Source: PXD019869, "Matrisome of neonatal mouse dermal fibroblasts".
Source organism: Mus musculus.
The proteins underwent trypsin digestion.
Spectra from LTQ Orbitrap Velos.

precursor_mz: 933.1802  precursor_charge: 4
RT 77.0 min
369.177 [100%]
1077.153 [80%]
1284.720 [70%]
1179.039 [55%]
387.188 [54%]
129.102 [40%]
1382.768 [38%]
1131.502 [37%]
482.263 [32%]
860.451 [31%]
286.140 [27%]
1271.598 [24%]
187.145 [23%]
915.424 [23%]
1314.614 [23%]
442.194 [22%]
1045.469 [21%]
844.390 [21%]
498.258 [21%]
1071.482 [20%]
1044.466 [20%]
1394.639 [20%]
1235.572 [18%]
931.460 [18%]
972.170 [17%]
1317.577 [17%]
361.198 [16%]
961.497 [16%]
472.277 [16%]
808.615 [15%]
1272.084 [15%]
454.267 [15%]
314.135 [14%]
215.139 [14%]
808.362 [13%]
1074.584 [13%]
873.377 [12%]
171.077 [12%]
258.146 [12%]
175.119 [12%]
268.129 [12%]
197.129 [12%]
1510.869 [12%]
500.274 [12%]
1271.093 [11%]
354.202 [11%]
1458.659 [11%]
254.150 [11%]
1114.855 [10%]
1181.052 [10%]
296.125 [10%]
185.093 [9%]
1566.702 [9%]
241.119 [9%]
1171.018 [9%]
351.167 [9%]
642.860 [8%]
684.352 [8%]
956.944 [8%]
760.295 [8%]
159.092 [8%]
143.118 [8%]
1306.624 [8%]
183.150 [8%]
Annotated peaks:
mz,ion
175.119,y1 +R
361.198,y2 +W
498.258,y3 +H
844.390,y6 +C[+57.0215]SV
915.424,y7 +A
1044.466,y8 +E
1131.502,y9 +S
1317.577,y10 +W
1179.039,y19++
1235.572,y20++ +L
1271.093,y21++ +A
1314.614,y22++ +S
1394.639,y23++ +C[+57.0215]
1458.659,y24++ +Q
1077.153,y27+++ +PSE
1114.855,y28+++ +L
286.140,b3 +DGI
387.188,b4 +T
500.274,b5 +L
684.352,b7 +PS
1566.702,b28++
241.119,y3-NH3++
268.129,b3-H2O
369.177,b4-H2O
482.263,b5-H2O
258.146,a3
472.277,a5
185.093,int PS
187.145,int IT-CO
197.129,int PV
215.139,int IT
296.125,int PSE-H2O
314.135,int PSE
442.194,int PSEQ
159.092,Imm-W
1045.469,y8 isotope
1271.598,y21++ isotope
Rank 1: DGITLPSEQC[+57.0215]SALPRPVSTQNC[+57.0215]WSEAC[+57.0215]SVHWR with an M+1 precursor (confidence 0.90)
Formula: C157H242N48O52S3 | Calculated mass: 3727.6930 Da | Intensity explained: 65% | Taxon: Mus musculus